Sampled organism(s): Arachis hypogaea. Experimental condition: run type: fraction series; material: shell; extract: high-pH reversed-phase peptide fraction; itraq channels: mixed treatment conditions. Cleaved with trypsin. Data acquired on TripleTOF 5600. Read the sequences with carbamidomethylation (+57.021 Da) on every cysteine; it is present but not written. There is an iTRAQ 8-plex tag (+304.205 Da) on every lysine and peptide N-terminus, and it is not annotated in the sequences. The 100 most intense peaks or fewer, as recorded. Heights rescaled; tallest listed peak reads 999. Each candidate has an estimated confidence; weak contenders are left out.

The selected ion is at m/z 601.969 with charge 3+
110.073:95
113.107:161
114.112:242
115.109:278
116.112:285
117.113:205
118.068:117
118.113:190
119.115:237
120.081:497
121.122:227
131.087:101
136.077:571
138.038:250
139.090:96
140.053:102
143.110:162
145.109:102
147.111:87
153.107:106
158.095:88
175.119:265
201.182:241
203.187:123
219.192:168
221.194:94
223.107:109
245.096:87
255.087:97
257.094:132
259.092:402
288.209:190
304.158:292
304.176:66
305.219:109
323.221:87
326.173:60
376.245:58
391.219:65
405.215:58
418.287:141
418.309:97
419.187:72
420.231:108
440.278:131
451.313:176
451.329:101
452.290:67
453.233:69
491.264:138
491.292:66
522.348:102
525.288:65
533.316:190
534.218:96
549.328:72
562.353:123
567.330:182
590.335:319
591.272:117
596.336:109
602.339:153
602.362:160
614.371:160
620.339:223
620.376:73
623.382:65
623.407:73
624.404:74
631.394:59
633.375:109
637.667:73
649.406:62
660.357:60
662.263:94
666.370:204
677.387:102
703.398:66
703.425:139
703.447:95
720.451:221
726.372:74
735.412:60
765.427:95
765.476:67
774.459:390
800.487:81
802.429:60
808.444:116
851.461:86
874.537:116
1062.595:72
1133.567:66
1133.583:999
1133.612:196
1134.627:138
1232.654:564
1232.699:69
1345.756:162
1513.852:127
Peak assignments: 175.119 (y1 +R) | 304.158 (y2 +E) | 405.215 (y3 +T) | 591.272 (y5 +GE) | 452.290 (b1 +F) | 567.330 (b2 +D) | 666.370 (b3 +V) | 765.427 (b4 +V) | 158.095 (y1-NH3) | 136.077 (immonium Y) | 113.107 (reporter) | 114.112 (reporter) | 115.109 (reporter) | 116.112 (reporter) | 117.113 (reporter) | 118.113 (reporter) | 119.115 (reporter) | 121.122 (reporter)
Best hit: FDVVYDAVGETER
Est. probability: 99%
Close rivals: nothing close
PTMs: only the fixed ones | Formula: C73[13C]7H122N19[15N]O27 | Theoretical neutral mass: 1802.8993 Da | Measured neutral mass: 1802.885 Da | Order not shown by the fragments: Y5-V8, G9-E10